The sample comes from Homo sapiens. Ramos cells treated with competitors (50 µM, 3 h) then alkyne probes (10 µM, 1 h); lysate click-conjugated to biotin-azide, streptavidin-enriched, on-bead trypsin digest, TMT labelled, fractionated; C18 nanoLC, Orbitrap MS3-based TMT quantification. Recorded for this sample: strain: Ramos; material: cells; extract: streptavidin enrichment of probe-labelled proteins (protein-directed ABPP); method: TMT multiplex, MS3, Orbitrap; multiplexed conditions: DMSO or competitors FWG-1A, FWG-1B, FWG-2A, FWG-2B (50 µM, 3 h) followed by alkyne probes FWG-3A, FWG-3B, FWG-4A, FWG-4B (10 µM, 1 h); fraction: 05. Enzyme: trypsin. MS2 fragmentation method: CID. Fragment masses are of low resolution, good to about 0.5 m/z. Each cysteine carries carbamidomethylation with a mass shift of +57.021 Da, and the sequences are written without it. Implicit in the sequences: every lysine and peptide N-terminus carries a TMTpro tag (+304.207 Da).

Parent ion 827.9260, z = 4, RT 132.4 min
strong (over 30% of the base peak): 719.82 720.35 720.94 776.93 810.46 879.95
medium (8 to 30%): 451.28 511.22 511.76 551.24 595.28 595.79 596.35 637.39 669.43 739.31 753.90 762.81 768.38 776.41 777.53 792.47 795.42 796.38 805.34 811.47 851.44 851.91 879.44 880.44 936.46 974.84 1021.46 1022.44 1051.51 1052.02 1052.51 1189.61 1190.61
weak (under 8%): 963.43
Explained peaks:
1021.46,y9
511.22,y9++
1189.61,y11 +PA
595.28,y11++
879.44,y17++
936.46,y18++ +L
719.82,b10++
974.84,b15++
963.43,y19-NH3++
1051.51,b17-H2O++
795.42,y7 or b4
1190.61,y11 iso1
Likeliest peptide: ETLFTLDDQALGPELTAPAPEPPAEEPR [60%]
Neutral mass: 3307.675 Da